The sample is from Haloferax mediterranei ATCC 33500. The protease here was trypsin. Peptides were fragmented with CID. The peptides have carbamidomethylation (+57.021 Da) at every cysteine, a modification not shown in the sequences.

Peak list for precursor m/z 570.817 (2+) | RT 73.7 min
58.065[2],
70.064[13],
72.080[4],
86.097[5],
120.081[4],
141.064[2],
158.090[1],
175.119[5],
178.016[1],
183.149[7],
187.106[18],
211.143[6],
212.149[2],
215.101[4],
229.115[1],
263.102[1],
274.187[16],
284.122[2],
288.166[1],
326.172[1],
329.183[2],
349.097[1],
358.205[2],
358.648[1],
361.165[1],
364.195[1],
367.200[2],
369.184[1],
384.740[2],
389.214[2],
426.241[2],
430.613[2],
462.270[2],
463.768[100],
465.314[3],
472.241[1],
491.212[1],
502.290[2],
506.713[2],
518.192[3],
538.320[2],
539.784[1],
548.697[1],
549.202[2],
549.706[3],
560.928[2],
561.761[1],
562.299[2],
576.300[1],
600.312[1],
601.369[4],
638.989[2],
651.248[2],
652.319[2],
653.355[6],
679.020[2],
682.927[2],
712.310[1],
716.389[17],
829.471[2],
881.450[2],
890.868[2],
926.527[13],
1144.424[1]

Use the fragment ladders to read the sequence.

The precursor has m/z 570.817 and charge 2+, which gives a neutral mass of 1139.619 Da.

The y-ion series, read from the C-terminus, with a start of 19.018 (water plus a proton):
y1 175.119: +156.101 = R
y2 274.187: +99.068 = V
y3 389.214: +115.027 = D
y4 502.290: +113.076 = L/I
y5 601.369: +99.079 = V
y6 716.389: +115.020 = D
y7 829.471: +113.082 = L/I
y8 926.527: +97.056 = P
Step from the last y ion to MH+: 214.10 = a mass that would fit D + V

So far the sequence reads [214.10]PLDVLDVR, with masses in place of the unread parts. Each L may be isoleucine.

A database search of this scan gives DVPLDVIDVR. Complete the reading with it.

- DV: calculated 214.095, observed 214.10
Calculated mass 1139.619 Da; observed 1139.619 Da.

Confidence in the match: 0.99
Ions assigned:
- immonium P, 70.064
- immonium V, 72.080
- immonium L/I, 86.097
- y1-NH3, 158.090
- y1, 175.119
- int. PL-CO, 183.149
- a2, 187.106
- int. PL, 211.143
- int. PL isotope, 212.149
- b2, 215.101
- y2, 274.187
- int. PLD, 326.172
- y3, 389.214
- y8++, 463.768
- y4, 502.290
- int. PLDVI, 538.320
- parent-NH3++, 562.299
- y5, 601.369
- y6, 716.389
- y7, 829.471
- y8, 926.527